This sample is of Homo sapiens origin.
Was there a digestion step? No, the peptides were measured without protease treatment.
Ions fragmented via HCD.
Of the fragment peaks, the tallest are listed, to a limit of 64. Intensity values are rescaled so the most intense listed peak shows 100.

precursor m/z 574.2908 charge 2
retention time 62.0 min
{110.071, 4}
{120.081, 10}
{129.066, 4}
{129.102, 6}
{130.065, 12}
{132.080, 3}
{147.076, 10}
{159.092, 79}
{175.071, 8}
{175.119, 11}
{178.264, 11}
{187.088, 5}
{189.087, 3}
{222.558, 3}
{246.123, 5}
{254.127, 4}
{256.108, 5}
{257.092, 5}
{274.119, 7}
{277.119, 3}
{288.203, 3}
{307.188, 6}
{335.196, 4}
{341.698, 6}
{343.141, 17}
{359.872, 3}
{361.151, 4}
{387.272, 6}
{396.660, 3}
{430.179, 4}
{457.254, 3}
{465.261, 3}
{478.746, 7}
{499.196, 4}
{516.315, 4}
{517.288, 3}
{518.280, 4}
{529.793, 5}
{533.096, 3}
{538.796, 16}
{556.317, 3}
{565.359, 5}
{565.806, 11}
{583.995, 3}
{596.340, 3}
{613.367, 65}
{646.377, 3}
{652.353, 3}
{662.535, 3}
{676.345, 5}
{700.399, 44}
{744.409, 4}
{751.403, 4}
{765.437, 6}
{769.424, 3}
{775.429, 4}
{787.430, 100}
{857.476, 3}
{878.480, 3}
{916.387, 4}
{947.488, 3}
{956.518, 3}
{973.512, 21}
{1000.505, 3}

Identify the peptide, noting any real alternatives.
SSWSSPEVLR - high

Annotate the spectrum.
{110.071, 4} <none>
{120.081, 10} <none>
{129.066, 4} <none>
{129.102, 6} <none>
{130.065, 12} <none>
{132.080, 3} <none>
{147.076, 10} <a2>
{159.092, 79} <imm W>
{175.071, 8} <b2>
{175.119, 11} <y1>
{178.264, 11} <none>
{187.088, 5} <none>
{189.087, 3} <none>
{222.558, 3} <none>
{246.123, 5} <int SW-CO>
{254.127, 4} <none>
{256.108, 5} <int SW-H2O>
{257.092, 5} <none>
{274.119, 7} <int SW>
{277.119, 3} <none>
{288.203, 3} <y2>
{307.188, 6} <y5^2>
{335.196, 4} <none>
{341.698, 6} <y6-H2O^2>
{343.141, 17} <b3-H2O>
{359.872, 3} <none>
{361.151, 4} <b3>
{387.272, 6} <y3>
{396.660, 3} <none>
{430.179, 4} <none>
{457.254, 3} <none>
{465.261, 3} <none>
{478.746, 7} <y8-NH3^2>
{499.196, 4} <none>
{516.315, 4} <y4>
{517.288, 3} <none>
{518.280, 4} <none>
{529.793, 5} <none>
{533.096, 3} <none>
{538.796, 16} <none>
{556.317, 3} <none>
{565.359, 5} <none>
{565.806, 11} <none>
{583.995, 3} <none>
{596.340, 3} <y5-NH3>
{613.367, 65} <y5>
{646.377, 3} <none>
{652.353, 3} <none>
{662.535, 3} <none>
{676.345, 5} <none>
{700.399, 44} <y6>
{744.409, 4} <none>
{751.403, 4} <none>
{765.437, 6} <none>
{769.424, 3} <y7-H2O>
{775.429, 4} <none>
{787.430, 100} <y7>
{857.476, 3} <none>
{878.480, 3} <none>
{916.387, 4} <none>
{947.488, 3} <none>
{956.518, 3} <none>
{973.512, 21} <y8>
{1000.505, 3} <none>

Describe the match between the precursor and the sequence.
The error is +0.1 ppm relative to the theoretical m/z of 574.2907.

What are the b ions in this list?
b2 and b3.